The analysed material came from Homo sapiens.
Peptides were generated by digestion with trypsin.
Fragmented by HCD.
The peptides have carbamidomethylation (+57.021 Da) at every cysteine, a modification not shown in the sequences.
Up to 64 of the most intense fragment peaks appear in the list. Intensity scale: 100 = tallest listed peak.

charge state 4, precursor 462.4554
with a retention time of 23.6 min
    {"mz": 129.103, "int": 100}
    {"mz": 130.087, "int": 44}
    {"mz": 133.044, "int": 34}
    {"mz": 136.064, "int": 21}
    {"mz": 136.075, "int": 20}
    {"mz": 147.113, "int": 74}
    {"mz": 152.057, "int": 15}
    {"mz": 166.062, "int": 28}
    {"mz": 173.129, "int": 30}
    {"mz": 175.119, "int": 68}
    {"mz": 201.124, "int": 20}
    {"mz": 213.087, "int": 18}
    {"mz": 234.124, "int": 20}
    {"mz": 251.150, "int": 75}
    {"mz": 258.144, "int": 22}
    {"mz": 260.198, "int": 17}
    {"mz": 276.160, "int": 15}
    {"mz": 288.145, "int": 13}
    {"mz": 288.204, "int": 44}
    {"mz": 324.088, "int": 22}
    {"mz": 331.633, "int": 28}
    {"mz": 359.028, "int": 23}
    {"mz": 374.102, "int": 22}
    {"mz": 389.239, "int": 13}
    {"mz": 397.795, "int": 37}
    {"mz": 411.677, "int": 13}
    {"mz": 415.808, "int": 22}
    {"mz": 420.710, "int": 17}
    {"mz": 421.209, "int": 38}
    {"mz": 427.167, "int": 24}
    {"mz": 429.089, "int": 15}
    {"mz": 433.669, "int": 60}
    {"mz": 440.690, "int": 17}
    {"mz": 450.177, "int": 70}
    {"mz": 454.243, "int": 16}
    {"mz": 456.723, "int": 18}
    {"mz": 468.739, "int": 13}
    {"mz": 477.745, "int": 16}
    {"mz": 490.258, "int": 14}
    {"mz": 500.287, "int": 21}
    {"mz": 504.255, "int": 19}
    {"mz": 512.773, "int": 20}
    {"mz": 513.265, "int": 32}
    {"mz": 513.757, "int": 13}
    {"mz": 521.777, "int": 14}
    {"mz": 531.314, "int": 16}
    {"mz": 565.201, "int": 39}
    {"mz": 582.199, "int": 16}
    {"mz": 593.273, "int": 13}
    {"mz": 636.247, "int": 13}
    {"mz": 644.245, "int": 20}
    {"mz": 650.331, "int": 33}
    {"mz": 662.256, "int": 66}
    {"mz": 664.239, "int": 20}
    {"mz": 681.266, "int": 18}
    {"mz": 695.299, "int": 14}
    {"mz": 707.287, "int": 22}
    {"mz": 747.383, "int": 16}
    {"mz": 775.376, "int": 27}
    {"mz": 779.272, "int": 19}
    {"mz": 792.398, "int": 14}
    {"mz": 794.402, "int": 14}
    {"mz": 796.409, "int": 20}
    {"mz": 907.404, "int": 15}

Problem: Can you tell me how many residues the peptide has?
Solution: 15 residues long.

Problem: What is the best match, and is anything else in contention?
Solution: {"IHTGERPYACPDCDR": "99%"}

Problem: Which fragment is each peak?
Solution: 133.044 (immonium C(cam)); 136.075 (immonium Y); 175.119 (y1); 251.150 (b2); 331.633 (y5++); 450.177 (y3); 468.739 (b8-H2O++); 477.745 (b8++); 504.255 (b9-H2O++); 513.265 (b9++); 565.201 (y4); 593.273 (b10++); 644.245 (y5-H2O); 662.256 (y5)

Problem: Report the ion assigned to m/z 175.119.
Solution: Ion: y1. m/z: 175.119. Corresponds to the last residue (R), charge 1+.

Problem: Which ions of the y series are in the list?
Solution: y1, y3, y4 and y5.

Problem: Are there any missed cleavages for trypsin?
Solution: None.

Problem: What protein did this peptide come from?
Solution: DNA-binding protein REPIN1 (REPIN1, Q9BWE0), residues 508 to 522.